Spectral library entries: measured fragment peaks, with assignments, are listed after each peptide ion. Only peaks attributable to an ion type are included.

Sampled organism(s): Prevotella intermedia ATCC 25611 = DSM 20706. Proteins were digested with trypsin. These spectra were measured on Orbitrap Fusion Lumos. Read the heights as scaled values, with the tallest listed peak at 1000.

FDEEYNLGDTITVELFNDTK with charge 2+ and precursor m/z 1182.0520
{120.080, 494} <imm(F)>, {129.102, 149} <y1-H2O>
{136.075, 357} <imm(Y)>, {147.112, 162} <y1>
{200.139, 102} <internal NL-CO>, {201.123, 132} <internal TV>
{217.082, 113} <internal DT>, {228.134, 244} <internal NL>
{230.149, 114} <y2-H2O>, {235.107, 310} <a2>
{241.082, 117} <internal EE-H2O>, {243.134, 130} <internal EL>
{245.077, 391} <internal DE>, {248.160, 511} <y2>
{259.092, 438} <internal EE>, {263.103, 901} <b2>
{278.113, 301} <internal YN>, {293.113, 113} <internal EY>
{330.166, 191} <internal DTI>, {356.108, 124} <internal DEE-H2O>
{363.187, 270} <y3>, {374.119, 529} <internal DEE>
{377.146, 174} <internal FND>, {389.146, 235} <internal EYN-H2O>
{391.198, 123} <internal YNL>, {392.145, 604} <b3>
{404.146, 109} <internal EEY-H2O>, {407.157, 105} <internal EYN>
{422.155, 105} <internal EEY>, {443.250, 170} <internal ITVE>
{460.206, 196} <y4-NH3>, {477.230, 731} <y4>
{490.230, 107} <internal LFND>, {503.177, 141} <b4-H2O>
{521.188, 478} <b4>, {537.184, 160} <internal DEEY>
{607.275, 122} <y5-NH3>, {624.299, 948} <y5>
{684.252, 149} <b5>, {737.383, 826} <y6>
{781.270, 146} <b6-NH3>, {798.294, 130} <b6>
{848.416, 269} <y7-H2O>, {866.425, 1000} <y7>
{911.378, 197} <b7>, {965.494, 403} <y8>
{1066.541, 903} <y9>, {1179.626, 190} <y10>
{1280.671, 262} <y11>, {1395.693, 146} <y12>
{1435.706, 160} <y13-NH3>, {1452.720, 870} <y13>
{1565.806, 192} <y14>, {1566.807, 213} <y14 isotope>
{1679.850, 188} <y15>
Match probability: 99%

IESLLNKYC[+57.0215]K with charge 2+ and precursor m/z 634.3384
{102.055, 72} <imm(E)>, {129.102, 1000} <y1-H2O>
{130.086, 190} <y1-NH3>, {136.076, 407} <imm(Y)>
{147.113, 313} <y1>, {173.128, 186} <internal SL-CO>
{201.123, 109} <internal SL>, {215.139, 498} <a2>
{243.134, 325} <b2>, {243.146, 88} <internal NK>
{307.144, 155} <y2>, {312.155, 143} <b3-H2O>
{330.166, 204} <b3>, {425.240, 70} <b4-H2O>
{470.207, 168} <y3>, {513.277, 211} <y8++>
{568.794, 116} <y9-H2O++>, {577.799, 148} <y9++>
{598.301, 76} <y4>, {625.332, 113} <parent-H2O++>
{625.825, 93} <parent-NH3++>, {712.346, 319} <y5>
{825.430, 269} <y6>, {938.509, 106} <y7>
{1025.546, 549} <y8>, {1121.576, 94} <b9>
{1154.590, 147} <y9>
Match probability: 99%

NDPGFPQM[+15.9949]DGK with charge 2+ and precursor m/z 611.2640
{120.081, 170} <imm(F)>, {129.102, 1000} <y1-H2O>
{130.086, 146} <y1-NH3>, {147.112, 338} <y1>
{202.083, 194} <a2>, {204.134, 254} <y2>
{230.077, 330} <b2>, {466.197, 168} <y4>
{496.730, 599} <y9++>, {627.311, 327} <y6-CH4SO>
{691.307, 888} <y6>, {895.395, 302} <y8>
{928.445, 266} <y9-CH4SO>
Match probability: 99%

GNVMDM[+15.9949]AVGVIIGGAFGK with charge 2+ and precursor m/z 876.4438
{120.081, 295} <imm(F)>, {129.102, 560} <y1-H2O>
{147.113, 245} <y1>, {172.072, 822} <b2>
{204.134, 323} <y2>, {219.079, 105} <internal M[+15.9949]A>
{228.134, 97} <internal AVG>, {243.146, 168} <a3>
{263.069, 137} <internal DM[+15.9949]>, {270.182, 129} <internal GVI>
{271.140, 665} <b3>, {333.156, 90} <internal GGAF>
{334.107, 143} <internal DM[+15.9949]A>, {351.203, 344} <y3>
{422.241, 132} <y4>, {433.174, 114} <internal DM[+15.9949]AV>
{479.258, 148} <y5>, {536.284, 875} <y6>
{649.367, 482} <y7>, {671.285, 109} <b7-CH4SO>
{762.453, 557} <y8>, {770.354, 110} <b8-CH4SO>
{918.542, 1000} <y10>, {1017.610, 391} <y11>
{1088.648, 242} <y12>, {1286.711, 124} <y14-CH4SO>
{1350.711, 141} <y14>, {1417.755, 93} <y15-CH4SO>
Match probability: 98%